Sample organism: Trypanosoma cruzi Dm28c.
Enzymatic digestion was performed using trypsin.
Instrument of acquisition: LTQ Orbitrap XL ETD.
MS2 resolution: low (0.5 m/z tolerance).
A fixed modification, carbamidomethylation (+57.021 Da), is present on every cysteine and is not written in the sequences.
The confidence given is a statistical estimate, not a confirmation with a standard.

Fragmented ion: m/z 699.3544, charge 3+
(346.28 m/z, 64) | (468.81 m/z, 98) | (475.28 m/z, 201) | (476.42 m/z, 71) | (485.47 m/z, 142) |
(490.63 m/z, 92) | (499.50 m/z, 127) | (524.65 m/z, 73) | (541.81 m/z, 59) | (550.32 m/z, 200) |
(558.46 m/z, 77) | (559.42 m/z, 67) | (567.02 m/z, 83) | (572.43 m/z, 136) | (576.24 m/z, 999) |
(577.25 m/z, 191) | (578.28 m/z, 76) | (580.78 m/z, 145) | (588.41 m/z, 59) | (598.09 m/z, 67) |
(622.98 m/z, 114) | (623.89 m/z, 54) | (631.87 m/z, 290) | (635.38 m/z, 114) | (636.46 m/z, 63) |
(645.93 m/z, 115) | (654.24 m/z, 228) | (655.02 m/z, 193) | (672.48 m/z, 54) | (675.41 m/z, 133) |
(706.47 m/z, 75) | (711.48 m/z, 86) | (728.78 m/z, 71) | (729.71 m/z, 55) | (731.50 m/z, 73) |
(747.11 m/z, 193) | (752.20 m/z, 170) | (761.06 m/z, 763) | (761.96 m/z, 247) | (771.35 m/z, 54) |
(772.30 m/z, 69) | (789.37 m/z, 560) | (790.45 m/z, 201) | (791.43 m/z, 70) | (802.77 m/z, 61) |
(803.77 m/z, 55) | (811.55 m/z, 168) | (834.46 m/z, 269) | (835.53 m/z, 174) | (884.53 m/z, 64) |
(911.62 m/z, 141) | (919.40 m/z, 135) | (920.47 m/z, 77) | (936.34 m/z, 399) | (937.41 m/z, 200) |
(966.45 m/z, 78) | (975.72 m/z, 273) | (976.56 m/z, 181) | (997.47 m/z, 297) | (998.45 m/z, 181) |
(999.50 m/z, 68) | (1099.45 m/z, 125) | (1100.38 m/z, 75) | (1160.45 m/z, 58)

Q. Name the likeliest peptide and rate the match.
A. LTLHGLAQYYM[Oxidation]NVTEAQK
Reliability: 99%
Could also be: none

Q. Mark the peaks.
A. 346.28 y3, 468.81 y8++, 475.28 y4, 476.42 y4 13C, 499.50 b9++, 550.32 y9++, 576.24 y5, 577.25 y5 13C, 580.78 b10++, 631.87 y10++, 635.38 b6, 654.24 b11++, 675.41 y6, 706.47 b7, 711.48 b12++, 731.50 y12++, 761.06 b13++, 771.35 y7-H2O, 772.30 y7-NH3, 789.37 y7, 790.45 y7 13C, 811.55 b14++, 834.46 b8, 835.53 b8 13C, 911.62 b16++, 919.40 y8-NH3, 920.47 y8-NH3 13C, 936.34 y8, 937.41 y8 13C, 966.45 b17-H2O++, 975.72 b17++, 997.47 b9, 998.45 b9 13C, 1099.45 y9, 1100.38 y9 13C, 1160.45 b10